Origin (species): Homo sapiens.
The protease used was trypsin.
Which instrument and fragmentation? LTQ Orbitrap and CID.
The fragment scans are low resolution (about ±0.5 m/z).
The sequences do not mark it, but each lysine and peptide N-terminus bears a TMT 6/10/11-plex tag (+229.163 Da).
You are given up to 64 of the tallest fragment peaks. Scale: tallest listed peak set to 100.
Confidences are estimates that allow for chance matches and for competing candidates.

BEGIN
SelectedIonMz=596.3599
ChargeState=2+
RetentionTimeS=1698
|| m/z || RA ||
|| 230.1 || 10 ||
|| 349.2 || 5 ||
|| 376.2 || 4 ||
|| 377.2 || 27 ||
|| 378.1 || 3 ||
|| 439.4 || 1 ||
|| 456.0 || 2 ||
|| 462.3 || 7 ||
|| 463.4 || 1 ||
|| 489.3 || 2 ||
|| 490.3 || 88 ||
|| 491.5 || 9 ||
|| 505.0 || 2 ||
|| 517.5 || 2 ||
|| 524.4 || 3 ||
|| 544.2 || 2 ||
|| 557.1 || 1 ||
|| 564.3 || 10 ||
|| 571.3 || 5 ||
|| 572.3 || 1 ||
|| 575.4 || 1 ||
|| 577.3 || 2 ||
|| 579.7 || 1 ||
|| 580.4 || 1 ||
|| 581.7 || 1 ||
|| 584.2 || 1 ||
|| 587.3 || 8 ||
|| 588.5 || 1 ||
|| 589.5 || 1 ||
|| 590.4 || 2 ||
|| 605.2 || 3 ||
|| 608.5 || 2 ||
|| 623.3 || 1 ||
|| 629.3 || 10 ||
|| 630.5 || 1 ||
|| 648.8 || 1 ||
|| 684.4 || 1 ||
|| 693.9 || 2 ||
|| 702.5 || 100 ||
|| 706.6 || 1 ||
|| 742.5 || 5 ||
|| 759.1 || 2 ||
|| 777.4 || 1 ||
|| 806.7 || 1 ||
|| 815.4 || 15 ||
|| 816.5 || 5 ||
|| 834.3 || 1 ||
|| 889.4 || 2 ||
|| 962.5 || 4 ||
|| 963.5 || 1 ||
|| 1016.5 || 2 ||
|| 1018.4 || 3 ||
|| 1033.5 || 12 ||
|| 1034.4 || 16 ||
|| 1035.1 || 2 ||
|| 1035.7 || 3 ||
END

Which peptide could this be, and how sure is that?
FLPDGGK
P(correct): 0.95
Alternative assignments: M[Oxidation]IPASAK, 0.05

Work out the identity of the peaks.
376.2: y1
605.2: y4
702.5: y5
815.4: y6
377.2: b1
349.2: a1
462.3: a2
490.3: y3 or b2
378.1: b1 13C